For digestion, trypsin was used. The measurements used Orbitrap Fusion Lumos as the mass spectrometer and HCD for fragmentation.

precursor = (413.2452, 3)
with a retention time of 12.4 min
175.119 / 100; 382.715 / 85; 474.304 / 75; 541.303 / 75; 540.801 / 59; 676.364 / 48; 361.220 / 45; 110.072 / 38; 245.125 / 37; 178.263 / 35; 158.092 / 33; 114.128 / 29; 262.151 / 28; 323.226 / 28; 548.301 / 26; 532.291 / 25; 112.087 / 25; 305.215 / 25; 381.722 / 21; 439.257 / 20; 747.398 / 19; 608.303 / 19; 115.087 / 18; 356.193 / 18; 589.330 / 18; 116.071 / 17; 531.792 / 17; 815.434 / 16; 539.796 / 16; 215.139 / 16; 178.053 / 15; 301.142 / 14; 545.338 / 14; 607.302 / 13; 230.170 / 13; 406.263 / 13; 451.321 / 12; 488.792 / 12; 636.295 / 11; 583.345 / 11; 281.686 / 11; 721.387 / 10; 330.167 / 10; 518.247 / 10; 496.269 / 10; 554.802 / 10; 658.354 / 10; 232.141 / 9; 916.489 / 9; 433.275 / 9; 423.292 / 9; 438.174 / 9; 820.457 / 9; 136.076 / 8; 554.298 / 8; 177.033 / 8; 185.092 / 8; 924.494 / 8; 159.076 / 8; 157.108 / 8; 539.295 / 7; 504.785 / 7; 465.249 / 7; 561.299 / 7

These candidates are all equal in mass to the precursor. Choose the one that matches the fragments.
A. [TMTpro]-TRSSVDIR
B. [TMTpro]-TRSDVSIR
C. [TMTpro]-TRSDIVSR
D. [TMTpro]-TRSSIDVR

C fits best.

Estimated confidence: 99%
Peak labels: immonium R-NH3 (112.087), y1-H2O (157.108), y1-NH3 (158.092), y1 (175.119), y2-NH3 (245.125), y2 (262.151), b2^2 (281.686), tag ion (305.215), y3 (361.220), b4^2 (382.715), b1 (406.263), b5^2 (439.257), y4 (474.304), b6^2 (488.792), b2-NH3 (545.338), y5 (589.330), y6-H2O (658.354), y6 (676.364), b4-NH3 (747.398), y7-NH3 (815.434)